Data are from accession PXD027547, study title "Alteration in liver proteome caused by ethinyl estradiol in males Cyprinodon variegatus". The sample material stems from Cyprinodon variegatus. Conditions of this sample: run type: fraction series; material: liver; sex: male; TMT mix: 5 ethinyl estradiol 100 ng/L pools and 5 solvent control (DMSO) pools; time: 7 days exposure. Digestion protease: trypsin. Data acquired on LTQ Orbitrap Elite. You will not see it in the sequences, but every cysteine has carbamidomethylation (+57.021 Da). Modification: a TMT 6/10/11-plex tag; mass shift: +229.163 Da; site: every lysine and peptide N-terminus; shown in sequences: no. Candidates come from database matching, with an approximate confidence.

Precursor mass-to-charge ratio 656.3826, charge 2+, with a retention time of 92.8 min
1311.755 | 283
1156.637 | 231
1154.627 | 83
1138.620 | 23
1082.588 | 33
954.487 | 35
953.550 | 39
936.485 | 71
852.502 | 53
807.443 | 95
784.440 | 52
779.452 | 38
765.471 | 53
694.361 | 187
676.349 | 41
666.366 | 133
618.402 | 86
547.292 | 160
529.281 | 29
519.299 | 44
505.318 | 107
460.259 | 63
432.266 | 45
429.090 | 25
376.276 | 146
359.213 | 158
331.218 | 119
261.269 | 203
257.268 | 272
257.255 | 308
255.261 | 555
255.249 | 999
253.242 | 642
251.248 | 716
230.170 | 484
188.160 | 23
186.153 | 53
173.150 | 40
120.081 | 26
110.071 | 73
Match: ETSFIEK
P(correct): 99%
Molecular formula: C54[13C]8H100N10[15N]2O18
Monoisotopic mass: 1310.7488 Da
Precursor error: +1.4 ppm
Cleavages seen: 6 of 6
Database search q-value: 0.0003
Protein's organism: Cyprinodon variegatus
Precursor neutral mass: 1310.751 Da
Peaks accounted for:
230.17: whole tag
1311.76: precursor
694.36: b(4)
547.29: b(3)
359.21: b(1)
376.28: y(1)
666.37: a(4)
331.22: a(1)
505.32: y(2)
807.44: b(5)
618.40: y(3)
936.49: b(6)
460.26: b(2)
765.47: y(4)
852.50: y(5)
432.27: a(2)
519.30: a(3)
676.35: b(4)-H2O
953.55: y(6)
779.45: a(5)
529.28: b(3)-H2O
120.08: F immonium